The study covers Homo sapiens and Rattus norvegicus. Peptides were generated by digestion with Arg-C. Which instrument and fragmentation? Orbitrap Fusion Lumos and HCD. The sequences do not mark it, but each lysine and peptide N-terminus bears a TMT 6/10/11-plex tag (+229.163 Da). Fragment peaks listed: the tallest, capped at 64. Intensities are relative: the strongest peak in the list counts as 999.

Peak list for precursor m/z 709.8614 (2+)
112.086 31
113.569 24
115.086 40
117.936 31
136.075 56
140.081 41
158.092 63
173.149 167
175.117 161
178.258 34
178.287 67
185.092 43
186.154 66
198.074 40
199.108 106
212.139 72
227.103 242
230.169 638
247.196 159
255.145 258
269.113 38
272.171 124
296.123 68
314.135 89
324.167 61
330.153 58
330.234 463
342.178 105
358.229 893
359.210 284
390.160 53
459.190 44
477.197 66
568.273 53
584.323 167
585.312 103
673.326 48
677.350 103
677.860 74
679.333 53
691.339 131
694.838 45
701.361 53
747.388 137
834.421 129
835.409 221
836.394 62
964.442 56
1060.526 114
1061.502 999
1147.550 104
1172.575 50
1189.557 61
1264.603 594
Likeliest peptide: QPEYSPESPR
Est. probability: 0.99
Monoisotopic mass: 1417.7040 Da; Mass error: +3.0 ppm; Cleavages seen: 8 of 9; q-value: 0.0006; Organism: Homo sapiens; Measured neutral mass: 1417.708 Da
Peak labels:
y1: 175.117
y2: 272.171
y3: 359.210
y7: 835.409
y8: 964.442
y9: 1061.502
b1: 358.229
b3: 584.323
b4: 747.388
b5: 834.421
b7: 1060.526
b8: 1147.550
y1-NH3: 158.092
y2-NH3: 255.145
y3-NH3: 342.178
y5-NH3: 568.273
a1: 330.234
int SP: 185.092
int PE-CO: 199.108
int PE: 227.103
int SPE-H2O: 296.123
int SPE: 314.135
int PEYS: 477.197
imm R-NH3: 112.086
imm Y: 136.075
cleaved tag: 230.169